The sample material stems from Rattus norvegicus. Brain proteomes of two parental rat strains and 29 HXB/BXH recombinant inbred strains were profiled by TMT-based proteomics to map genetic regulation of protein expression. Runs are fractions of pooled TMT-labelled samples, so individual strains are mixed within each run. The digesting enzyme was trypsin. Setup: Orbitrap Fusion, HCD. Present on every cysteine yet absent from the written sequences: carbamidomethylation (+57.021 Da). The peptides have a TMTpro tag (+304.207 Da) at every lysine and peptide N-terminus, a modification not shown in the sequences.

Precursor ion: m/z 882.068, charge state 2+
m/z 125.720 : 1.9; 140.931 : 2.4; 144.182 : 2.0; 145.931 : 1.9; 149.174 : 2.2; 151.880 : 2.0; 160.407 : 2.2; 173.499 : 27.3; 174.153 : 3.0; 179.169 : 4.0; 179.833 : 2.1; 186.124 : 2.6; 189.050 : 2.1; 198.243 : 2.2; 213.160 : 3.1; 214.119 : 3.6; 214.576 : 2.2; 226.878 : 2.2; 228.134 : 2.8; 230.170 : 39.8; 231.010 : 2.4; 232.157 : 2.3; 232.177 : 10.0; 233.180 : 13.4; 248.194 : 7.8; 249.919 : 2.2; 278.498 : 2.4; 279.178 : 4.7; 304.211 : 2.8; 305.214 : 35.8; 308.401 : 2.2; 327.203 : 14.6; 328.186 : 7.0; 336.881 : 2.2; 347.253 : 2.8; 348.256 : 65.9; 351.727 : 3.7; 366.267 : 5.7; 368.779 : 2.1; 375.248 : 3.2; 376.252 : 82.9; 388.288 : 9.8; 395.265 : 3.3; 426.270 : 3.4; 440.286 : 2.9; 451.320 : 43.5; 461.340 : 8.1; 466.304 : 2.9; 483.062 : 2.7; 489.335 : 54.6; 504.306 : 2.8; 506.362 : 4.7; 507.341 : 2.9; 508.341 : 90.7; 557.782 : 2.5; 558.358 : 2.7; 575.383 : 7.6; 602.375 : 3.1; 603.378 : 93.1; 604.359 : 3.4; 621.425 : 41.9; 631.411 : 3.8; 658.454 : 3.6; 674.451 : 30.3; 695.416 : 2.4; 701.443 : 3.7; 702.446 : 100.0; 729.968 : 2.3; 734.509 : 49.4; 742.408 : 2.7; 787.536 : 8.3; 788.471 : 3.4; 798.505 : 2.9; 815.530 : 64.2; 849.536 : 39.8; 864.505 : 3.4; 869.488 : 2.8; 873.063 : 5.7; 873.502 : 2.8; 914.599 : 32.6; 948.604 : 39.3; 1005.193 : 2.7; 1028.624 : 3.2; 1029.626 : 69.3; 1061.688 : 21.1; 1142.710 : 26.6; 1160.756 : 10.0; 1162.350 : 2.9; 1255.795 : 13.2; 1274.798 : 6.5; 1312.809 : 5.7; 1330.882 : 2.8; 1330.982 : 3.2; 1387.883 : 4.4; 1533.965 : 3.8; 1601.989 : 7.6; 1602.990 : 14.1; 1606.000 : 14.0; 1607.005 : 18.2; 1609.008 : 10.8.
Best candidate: ALNVIVDLLGK (99%)
Modified residues: only the fixed ones
Bonds covered: 10 of 10
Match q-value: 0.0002
From protein: Secernin 3 (Scrn3, A0A0G2K189)
Protein positions: 126-136
Taxon: Rattus norvegicus
Precursor neutral mass: 1762.121 Da
Residues whose order the peaks leave open: none
Peak assignments: {"y1+": 451.32, "y2+": 508.34, "y3+": 621.43, "y4+": 734.51, "y5+": 849.54, "y6+": 948.60, "y7+": 1061.69, "y8+": 1160.76, "y9+": 1274.80, "y10+": 1387.88, "b1+": 376.25, "b2+": 489.34, "b3+": 603.38, "b4+": 702.45, "b5+": 815.53, "b6+": 914.60, "b7+": 1029.63, "b8+": 1142.71, "b9+": 1255.80, "b10+": 1312.81, "b5-NH3+": 798.51, "a1+": 348.26, "a2+": 461.34, "a3+": 575.38, "a4+": 674.45, "a5+": 787.54, "p-H2O++": 873.06, "internal NV-CO": 186.12, "internal VI": 213.16, "internal NV": 214.12, "internal LN": 228.13, "internal LNV": 327.20, "internal IVD": 328.19, "internal NVIV": 426.27, "internal LNVI": 440.29, "tag ion": 305.21}